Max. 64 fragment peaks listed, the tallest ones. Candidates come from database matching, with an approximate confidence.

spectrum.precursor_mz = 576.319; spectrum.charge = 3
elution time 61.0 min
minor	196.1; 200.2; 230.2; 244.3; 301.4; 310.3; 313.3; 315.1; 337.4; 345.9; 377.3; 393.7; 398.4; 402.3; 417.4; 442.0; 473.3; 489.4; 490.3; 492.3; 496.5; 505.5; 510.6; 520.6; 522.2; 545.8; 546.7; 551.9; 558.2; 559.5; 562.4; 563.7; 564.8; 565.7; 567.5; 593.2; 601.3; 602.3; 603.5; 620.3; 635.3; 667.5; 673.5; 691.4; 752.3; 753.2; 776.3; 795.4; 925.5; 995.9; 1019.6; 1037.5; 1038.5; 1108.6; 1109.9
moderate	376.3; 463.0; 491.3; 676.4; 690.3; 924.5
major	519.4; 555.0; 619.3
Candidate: [TMT6plex]-EAK[TMT6plex]HIAEEADR (confidence 75%); alternatively something unlisted (confidence 25%)
Neutral mass: 1725.935 Da
Peak annotations: 310.3 y5++, 345.9 y6++, 463.0 b4++, 519.4 b5++, 555.0 b6++, 619.3 y5, 620.3 y5 M+1, 690.3 y6, 691.4 y6 M+1, 924.5 b4, 925.5 b4 M+1, 1037.5 b5, 1038.5 b5 M+1, 1108.6 b6

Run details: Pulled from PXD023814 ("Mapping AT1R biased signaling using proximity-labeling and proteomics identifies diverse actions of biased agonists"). The sample material stems from Homo sapiens. Doxycycline-induced AT1R-APEX cells, biotin-phenol/H2O2 labeling, TCA precipitation, streptavidin enrichment, LysC/trypsin on-bead digestion, SL-TMT labeling and pooling, Sep-Pak C18; Orbitrap Fusion / Fusion Lumos LC-MS/MS. Digested with trypsin. Fragmentation was done with CID. MS2 resolution: low (0.5 m/z tolerance).